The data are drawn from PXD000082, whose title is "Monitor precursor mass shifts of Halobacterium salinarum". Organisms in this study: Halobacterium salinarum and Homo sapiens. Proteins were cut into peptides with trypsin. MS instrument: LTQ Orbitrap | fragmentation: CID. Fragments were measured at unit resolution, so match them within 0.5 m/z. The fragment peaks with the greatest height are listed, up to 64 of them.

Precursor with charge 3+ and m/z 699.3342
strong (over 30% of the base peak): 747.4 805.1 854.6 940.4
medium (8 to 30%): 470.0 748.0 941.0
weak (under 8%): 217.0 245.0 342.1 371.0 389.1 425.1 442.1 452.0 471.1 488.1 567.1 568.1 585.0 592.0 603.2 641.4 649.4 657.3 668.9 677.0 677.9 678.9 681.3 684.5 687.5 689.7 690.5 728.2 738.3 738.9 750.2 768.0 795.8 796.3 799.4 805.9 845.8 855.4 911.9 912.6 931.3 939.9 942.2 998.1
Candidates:
- TDGDVDPVDALQAAAGHTSQK [confident, 99%]
PTMs: none
Elemental formula: C86H138N26O35
Calculated monoisotopic mass: 2094.9818 Da
Precursor error: -0.5 ppm
Backbone bonds with an ion: 6 of 20
Stretches of unproven order: G3-D4, P7-A13, A14-K21
Peak identities: b(2)+ 217.0, b(4)-H2O+ 371.0, b(4)+ 389.1, b(5)-H2O+ 470.0, b(5)+ 488.1, b(6)+ 603.2, y(15)++ 747.4, y(8)+ 799.4, y(16)++ 805.1, y(17)++ 854.6, y(19)++ 940.4, y(20)++ 998.1